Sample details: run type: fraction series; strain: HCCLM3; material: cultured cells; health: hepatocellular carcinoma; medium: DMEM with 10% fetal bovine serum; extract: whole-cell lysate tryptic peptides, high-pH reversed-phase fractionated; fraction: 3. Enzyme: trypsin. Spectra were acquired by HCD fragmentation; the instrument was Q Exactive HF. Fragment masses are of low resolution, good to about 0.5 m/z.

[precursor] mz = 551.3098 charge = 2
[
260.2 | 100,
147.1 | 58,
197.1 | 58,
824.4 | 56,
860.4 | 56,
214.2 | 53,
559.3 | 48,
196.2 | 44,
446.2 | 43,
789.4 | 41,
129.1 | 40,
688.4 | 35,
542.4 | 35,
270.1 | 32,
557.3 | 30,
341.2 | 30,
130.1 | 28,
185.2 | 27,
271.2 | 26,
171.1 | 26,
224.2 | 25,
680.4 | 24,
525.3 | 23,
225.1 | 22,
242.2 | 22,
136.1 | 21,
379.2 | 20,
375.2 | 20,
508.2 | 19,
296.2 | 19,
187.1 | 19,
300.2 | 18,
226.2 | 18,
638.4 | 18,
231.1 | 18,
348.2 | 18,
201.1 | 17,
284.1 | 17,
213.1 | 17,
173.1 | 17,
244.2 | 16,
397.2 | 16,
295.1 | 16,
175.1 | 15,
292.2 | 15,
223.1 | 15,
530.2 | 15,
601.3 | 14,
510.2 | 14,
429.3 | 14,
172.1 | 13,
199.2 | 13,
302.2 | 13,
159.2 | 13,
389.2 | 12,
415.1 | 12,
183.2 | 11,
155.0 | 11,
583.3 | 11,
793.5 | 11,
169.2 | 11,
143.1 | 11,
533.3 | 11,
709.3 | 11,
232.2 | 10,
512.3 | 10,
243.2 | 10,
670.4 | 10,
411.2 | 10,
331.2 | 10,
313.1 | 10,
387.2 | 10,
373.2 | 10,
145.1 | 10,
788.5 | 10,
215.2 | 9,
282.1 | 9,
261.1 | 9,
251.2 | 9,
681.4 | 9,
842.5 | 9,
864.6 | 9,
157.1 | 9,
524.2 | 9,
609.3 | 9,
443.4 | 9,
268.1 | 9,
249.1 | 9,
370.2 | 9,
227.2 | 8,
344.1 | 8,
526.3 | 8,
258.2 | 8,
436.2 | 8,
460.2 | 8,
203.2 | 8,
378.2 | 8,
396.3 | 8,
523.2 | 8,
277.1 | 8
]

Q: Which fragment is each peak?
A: 129.1 y1-H2O | 147.1 y1 | 214.2 a2 | 224.2 b2-H2O | 242.2 b2 or y2-H2O | 260.2 y2 | 295.1 b3-H2O | 296.2 b3-NH3 | 313.1 b3 | 375.2 y3 | 396.3 b4-H2O | 397.2 b4-NH3 | 429.3 y4-NH3 | 446.2 y4 | 525.3 b5-H2O | 526.3 b5-H2O iso1 | 542.4 prec-H2O²⁺ | 559.3 y5 | 670.4 y6-H2O | 688.4 y6 | 789.4 y7 | 824.4 b8-H2O | 860.4 y8

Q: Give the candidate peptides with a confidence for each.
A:
1. QLATEIADIK 99%

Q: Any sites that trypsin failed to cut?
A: None.

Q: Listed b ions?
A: b3.

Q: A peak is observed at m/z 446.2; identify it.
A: The signal at m/z 446.2 is annotated y4: the last 4 residues (ADIK), charge 1+.